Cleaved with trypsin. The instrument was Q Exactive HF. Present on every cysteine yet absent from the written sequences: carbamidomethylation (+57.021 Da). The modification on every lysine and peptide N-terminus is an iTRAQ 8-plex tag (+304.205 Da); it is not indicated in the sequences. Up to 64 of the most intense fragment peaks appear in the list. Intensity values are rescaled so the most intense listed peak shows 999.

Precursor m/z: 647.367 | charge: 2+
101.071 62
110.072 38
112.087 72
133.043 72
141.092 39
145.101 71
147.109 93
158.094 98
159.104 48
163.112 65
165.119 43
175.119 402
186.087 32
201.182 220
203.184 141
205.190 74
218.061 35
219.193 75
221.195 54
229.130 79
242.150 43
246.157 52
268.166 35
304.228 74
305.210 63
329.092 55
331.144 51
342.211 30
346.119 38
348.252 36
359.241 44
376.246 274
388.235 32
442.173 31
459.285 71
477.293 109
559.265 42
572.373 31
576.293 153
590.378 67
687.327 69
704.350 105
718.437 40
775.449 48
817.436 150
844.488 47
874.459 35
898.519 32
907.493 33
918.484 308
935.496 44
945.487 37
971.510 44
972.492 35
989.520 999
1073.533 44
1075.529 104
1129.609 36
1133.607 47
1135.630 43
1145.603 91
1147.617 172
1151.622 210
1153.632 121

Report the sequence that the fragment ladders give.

For the precursor at m/z 647.367 in charge state 2+, the neutral mass is 1292.719 Da.

y series read C-terminus first; origin at water plus a proton (19.018):
y1 175.119: +156.101 = R
y2 246.157: +71.038 = A
y3 359.241: +113.084 = L/I
y5 576.293: +217.052 = perhaps C(+57.02) + G (order unknown)
y6 704.350: +128.057 = Q
y7 817.436: +113.086 = L/I
y8 918.484: +101.048 = T
From the last y ion to the whole peptide (MH+): 375.24 = A with the terminal +304.21

b-ion series, N-terminus onward, starting at 1.007 (a proton):
b1 376.246: +375.239 = A with the terminal +304.21
b2 477.293: +101.047 = T
b3 590.378: +113.085 = L/I
b4 718.437: +128.059 = Q
b5 775.449: +57.012 = G
b6 935.496: +160.047 = C(+57.02)
Last b ion to MH+ minus water: 340.22 = a stretch of undetermined residues

Match = ATLQGCLAR, mass (calc.) = 1292.718 Da. These steps cannot tell L from I.

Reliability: confident, 99%
Annotated peaks: 101.071 = Imm-Q; 112.087 = Imm-R-NH3; 133.043 = Imm-C(cam); 158.094 = y1-NH3; 175.119 = y1; 229.130 = y2-NH3; 246.157 = y2; 331.144 = int(GCL); 342.211 = y3-NH3; 346.119 = int(QGC); 348.252 = a1; 359.241 = y3; 376.246 = b1; 459.285 = b2-H2O; 477.293 = b2; 559.265 = y5-NH3; 572.373 = b3-H2O; 576.293 = y5; 590.378 = b3; 687.327 = y6-NH3; 704.350 = y6; 718.437 = b4; 775.449 = b5; 817.436 = y7; 907.493 = a6; 918.484 = y8; 935.496 = b6